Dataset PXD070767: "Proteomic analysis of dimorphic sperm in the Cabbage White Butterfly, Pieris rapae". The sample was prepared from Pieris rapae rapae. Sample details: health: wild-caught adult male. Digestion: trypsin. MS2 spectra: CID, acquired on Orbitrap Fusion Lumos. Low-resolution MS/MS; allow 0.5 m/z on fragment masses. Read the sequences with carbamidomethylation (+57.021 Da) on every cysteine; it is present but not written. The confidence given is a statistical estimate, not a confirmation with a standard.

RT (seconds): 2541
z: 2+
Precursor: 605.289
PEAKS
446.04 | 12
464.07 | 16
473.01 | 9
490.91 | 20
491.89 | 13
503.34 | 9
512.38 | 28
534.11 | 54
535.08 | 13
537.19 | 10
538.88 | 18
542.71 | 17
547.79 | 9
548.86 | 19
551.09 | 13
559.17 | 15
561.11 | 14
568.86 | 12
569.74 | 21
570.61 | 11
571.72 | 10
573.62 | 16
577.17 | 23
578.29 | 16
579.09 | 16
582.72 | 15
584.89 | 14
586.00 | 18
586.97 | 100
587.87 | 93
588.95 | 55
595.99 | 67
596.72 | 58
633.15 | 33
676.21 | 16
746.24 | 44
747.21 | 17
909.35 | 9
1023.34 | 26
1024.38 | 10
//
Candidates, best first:
1. GEGGYLVNSEGK - 90%
Intensity explained: 39% | Bond coverage: 5 of 11
Peak annotations: 446.04 -> b(5)-H2O, 464.07 -> b(5), 512.38 -> y(10)++, 534.11 -> y(5), 535.08 -> y(5) iso1, 559.17 -> b(6)-H2O, 577.17 -> b(6), 595.99 -> prec-H2O++, 633.15 -> y(6), 676.21 -> b(7), 746.24 -> y(7), 747.21 -> y(7) iso1, 909.35 -> y(8), 1023.34 -> y(10), 1024.38 -> y(10) iso1